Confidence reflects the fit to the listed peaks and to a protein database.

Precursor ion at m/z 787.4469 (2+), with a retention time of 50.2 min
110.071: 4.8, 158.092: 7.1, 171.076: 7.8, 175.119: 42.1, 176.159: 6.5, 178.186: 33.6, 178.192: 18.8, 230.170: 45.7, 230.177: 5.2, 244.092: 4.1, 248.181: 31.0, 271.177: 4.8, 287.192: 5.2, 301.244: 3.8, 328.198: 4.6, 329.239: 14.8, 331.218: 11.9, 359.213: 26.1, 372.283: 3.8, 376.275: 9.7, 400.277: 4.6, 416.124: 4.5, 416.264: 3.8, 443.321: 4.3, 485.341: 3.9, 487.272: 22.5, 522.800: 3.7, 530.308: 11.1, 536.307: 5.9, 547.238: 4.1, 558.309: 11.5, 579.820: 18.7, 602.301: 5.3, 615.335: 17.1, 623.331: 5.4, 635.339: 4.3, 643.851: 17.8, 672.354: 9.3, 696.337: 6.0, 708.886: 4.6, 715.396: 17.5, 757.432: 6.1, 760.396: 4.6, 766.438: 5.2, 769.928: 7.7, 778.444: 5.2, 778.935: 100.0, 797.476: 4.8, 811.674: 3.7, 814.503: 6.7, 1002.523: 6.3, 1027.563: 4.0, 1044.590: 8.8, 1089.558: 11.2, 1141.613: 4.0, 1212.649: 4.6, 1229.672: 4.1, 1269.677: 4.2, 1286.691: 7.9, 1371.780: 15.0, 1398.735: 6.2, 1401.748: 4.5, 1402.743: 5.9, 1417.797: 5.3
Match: [TMT6plex]-VRSLETENAGLR, 0.99
Mass error: +0.4 ppm; Share of listed intensity explained: 55%; Bonds covered: 9 of 11; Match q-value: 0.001; Protein match: Prelamin-A/C (LMNA, P02545); Protein's organism: Homo sapiens
Assignments:
y1-NH3: 158.092
y1: 175.119
tag ion: 230.170
internal EN: 244.092
y2-NH3: 271.177
a1: 301.244
y3-NH3: 328.198
b1: 329.239
y4: 416.264
b2: 485.341
b7++: 522.800
y5: 530.308
b8++: 579.820
b9++: 615.335
y11++: 623.331
b10-NH3++: 635.339
b10++: 643.851
y7: 760.396
precursor-H2O++: 778.444
precursor-NH3++: 778.935
b5-NH3: 797.476
b5: 814.503
y9: 1002.523
b7-NH3: 1027.563
b7: 1044.590
y10: 1089.558
b8-NH3: 1141.613
b9-NH3: 1212.649
b9: 1229.672
b10-NH3: 1269.677
b10: 1286.691

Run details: The analysed material came from Homo sapiens. Micro-dissected arteriolar rings lysed in urea/thiourea/CHAPS buffer, FASP tryptic digestion, TMT 10-plex labelling, pooled, high-pH reverse-phase offline fractionation, low-pH nano-LC-MS/MS with data-dependent top-15 HCD on Orbitrap. The digestion used trypsin. Instrument used: Q Exactive. Fragmentation used: HCD.